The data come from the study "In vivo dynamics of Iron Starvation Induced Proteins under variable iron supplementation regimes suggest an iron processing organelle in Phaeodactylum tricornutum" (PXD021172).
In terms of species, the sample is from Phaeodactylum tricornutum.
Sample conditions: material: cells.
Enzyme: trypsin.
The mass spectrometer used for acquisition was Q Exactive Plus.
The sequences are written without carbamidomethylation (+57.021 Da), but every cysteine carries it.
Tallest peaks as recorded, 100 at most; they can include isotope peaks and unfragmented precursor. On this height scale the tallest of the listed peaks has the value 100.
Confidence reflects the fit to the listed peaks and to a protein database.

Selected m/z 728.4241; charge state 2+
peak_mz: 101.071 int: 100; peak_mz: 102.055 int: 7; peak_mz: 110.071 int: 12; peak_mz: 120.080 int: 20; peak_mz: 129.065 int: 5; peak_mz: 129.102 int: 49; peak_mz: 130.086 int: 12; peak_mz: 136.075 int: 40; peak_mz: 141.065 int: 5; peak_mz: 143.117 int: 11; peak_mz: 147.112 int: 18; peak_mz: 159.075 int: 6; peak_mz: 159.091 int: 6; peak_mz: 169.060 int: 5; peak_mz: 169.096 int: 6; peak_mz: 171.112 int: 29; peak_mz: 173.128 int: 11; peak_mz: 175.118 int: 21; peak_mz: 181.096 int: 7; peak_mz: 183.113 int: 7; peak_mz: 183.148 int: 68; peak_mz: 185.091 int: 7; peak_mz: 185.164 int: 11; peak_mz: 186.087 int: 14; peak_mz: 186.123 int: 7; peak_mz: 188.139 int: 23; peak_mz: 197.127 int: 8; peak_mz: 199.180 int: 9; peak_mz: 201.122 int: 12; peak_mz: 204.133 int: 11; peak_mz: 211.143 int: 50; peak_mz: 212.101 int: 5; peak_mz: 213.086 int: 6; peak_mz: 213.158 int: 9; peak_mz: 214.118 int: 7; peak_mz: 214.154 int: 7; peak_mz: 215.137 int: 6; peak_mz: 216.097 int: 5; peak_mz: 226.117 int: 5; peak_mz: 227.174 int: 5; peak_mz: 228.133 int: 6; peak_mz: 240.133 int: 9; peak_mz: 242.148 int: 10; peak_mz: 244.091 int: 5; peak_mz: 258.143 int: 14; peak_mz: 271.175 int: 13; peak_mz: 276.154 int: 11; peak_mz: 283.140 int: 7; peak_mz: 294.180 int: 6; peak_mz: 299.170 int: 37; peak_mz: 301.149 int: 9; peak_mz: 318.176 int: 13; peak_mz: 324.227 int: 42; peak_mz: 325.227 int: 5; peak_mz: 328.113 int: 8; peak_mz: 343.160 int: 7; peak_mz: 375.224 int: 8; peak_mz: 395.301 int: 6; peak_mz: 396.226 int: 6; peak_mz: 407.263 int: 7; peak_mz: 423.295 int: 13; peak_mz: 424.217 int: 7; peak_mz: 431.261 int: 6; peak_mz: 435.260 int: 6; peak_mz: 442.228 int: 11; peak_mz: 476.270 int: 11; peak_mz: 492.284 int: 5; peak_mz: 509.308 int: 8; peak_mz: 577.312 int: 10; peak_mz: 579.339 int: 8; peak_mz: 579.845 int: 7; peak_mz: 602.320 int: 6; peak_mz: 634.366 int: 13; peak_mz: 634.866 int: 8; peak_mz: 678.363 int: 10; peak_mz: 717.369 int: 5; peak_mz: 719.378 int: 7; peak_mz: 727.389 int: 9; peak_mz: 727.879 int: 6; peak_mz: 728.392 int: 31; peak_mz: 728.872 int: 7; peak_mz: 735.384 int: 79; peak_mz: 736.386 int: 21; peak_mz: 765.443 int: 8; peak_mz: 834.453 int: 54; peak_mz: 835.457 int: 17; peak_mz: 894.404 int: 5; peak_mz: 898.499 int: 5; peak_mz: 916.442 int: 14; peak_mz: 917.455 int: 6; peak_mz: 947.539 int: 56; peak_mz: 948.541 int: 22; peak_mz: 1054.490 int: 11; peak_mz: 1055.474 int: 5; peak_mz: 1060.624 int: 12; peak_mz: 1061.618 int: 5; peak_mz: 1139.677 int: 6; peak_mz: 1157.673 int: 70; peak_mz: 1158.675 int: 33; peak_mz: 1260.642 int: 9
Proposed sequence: IGQPILVGTTTVEK - almost certain
Monoisotopic mass: 1454.8344 Da
Explained intensity: 55%
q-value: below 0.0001
Protein match: Protein translocase subunit SecA (secA, A0T0G5)
Protein's organism: Phaeodactylum tricornutum
Precursor neutral mass: 1454.834 Da
Fragment matches:
| m/z | ion |
|---|---|
| 101.07 | Imm-Q |
| 102.06 | Imm-E |
| 129.10 | y1-H2O |
| 130.09 | y1-NH3 |
| 143.12 | a2 |
| 147.11 | y1 |
| 171.11 | b2 |
| 258.14 | y2-H2O |
| 271.18 | a3 |
| 276.15 | y2 |
| 283.14 | int. GQP |
| 299.17 | b3 |
| 324.23 | int. PIL |
| 325.23 | int. PIL+i |
| 375.22 | y3 |
| 396.23 | b4 |
| 423.30 | int. PILV |
| 476.27 | y4 |
| 492.28 | b5-NH3 |
| 509.31 | b5 |
| 577.31 | y5 |
| 579.34 | y11(2+) |
| 579.85 | y11(2+)+i |
| 634.37 | y12-H2O(2+) |
| 634.87 | y12-H2O(2+)+i |
| 678.36 | y6 |
| 717.37 | y7-H2O |
| 735.38 | y7 |
| 736.39 | y7+i |
| 834.45 | y8 |
| 835.46 | y8+i |
| 947.54 | y9 |
| 948.54 | y9+i |
| 1060.62 | y10 |
| 1061.62 | y10+i |
| 1157.67 | y11 |
| 1158.68 | y11+i |